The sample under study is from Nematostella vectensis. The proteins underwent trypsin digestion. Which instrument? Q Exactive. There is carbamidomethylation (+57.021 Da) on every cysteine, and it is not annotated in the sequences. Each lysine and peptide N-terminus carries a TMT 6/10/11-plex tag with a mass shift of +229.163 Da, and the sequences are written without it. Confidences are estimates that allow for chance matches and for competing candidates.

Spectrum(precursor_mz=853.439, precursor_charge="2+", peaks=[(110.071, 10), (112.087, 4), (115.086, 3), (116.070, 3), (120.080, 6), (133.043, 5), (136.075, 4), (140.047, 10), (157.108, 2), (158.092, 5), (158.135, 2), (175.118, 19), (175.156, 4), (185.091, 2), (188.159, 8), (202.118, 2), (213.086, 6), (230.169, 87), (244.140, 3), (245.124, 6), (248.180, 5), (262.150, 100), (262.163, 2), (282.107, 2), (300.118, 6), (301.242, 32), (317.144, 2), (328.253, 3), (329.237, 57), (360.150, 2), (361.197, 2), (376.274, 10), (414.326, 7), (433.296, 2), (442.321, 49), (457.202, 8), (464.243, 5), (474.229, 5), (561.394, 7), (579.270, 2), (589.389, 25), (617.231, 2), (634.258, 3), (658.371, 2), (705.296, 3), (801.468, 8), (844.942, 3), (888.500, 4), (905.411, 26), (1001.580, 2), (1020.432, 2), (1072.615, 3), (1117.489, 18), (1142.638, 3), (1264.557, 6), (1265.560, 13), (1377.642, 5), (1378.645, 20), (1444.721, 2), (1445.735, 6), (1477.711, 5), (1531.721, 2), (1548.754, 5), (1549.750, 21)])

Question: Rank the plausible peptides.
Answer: VLFPDSIACPDSR, almost certain

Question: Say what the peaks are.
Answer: y1 at 175.118; y2 at 262.150; y4 at 474.229; y5 at 634.258; y6 at 705.296; y8 at 905.411; y9 at 1020.432; y10 at 1117.489; y11 at 1264.557; y12 at 1377.642; b1 at 329.237; b2 at 442.321; b3 at 589.389; b5 at 801.468; b6 at 888.500; b7 at 1001.580; b8 at 1072.615; b11 at 1444.721; y1-H2O at 157.108; y1-NH3 at 158.092; y2-H2O at 244.140; y2-NH3 at 245.124; y3-NH3 at 360.150; y4-NH3 at 457.202; y5-NH3 at 617.231; a1 at 301.242; a2 at 414.326; a3 at 561.394; int(PD-CO) at 185.091; int(PD) at 213.086; int(PDS-H2O) at 282.107; int(PDS) at 300.118; Imm-R-NH3 at 112.087; Imm-F at 120.080; Imm-C(cam) at 133.043; cleaved tag at 230.169

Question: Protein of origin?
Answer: Uncharacterized protein (NEMVEDRAFT_v1g60477, A7RQP6), residues 273 to 285.

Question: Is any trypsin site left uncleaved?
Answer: Count: 0.

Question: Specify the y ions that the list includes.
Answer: y1, y2, y4, y5, y6, y8, y9, y10, y11 and y12.

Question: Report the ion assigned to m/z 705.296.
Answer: Assignment for m/z 705.296: y6, i.e. the last 6 residues (ACPDSR), charge 1+.